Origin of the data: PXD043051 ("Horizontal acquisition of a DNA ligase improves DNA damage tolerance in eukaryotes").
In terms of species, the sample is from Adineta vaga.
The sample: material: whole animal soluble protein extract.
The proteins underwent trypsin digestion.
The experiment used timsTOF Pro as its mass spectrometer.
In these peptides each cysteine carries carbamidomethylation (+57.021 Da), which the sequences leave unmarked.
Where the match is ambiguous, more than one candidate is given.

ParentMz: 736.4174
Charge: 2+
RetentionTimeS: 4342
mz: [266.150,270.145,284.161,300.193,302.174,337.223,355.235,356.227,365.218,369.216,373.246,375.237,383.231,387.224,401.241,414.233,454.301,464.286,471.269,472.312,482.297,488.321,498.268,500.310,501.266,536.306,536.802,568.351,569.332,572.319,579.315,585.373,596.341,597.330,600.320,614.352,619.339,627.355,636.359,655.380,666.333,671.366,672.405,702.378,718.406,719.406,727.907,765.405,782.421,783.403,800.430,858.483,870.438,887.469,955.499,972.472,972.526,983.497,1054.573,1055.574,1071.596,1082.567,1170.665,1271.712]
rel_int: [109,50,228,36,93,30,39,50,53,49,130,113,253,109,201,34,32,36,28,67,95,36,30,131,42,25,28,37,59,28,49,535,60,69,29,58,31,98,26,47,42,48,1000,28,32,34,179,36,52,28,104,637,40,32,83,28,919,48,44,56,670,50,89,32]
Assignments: y3 +SIR at 375.237 | y4 +I at 488.321 | y5 +P at 585.373 | y6 +S at 672.405 | y7 +W at 858.483 | y8 +N at 972.526 | y9 +V at 1071.596 | y9++ at 536.306 | y10 +V at 1170.665 | y11 +T at 1271.712 | y11++ at 636.359 | b3 +LST at 302.174 | b4 +V at 401.241 | b5 +V at 500.310 | b6 +N at 614.352 | b7 +W at 800.430 | b8 +S at 887.469 | y5-NH3 at 568.351 | y6-NH3 at 655.380 | y8-NH3 at 955.499 | y9-NH3 at 1054.573 | y11-H2O++ at 627.355 | y12-NH3++ at 671.366 | b3-H2O at 284.161 | b4-H2O at 383.231 | b5-H2O at 482.297 | b6-H2O at 596.341 | b6-NH3 at 597.330 | b7-H2O at 782.421 | b7-NH3 at 783.403 | b8-NH3 at 870.438 | a4 at 373.246 | a5 at 472.312 | parent-NH3++ at 727.907 | internal TVV at 300.193 | internal STVV at 387.224 | internal TVVN at 414.233 | y9-NH3 isotope at 1055.574
Sequence: LSTVVNWSPISIR
How sure: 0.99
Could also be: none
Modified residues: none
Chemical formula: C67H110N18O19
Explained intensity: 86%
Precursor neutral mass: 1470.820 Da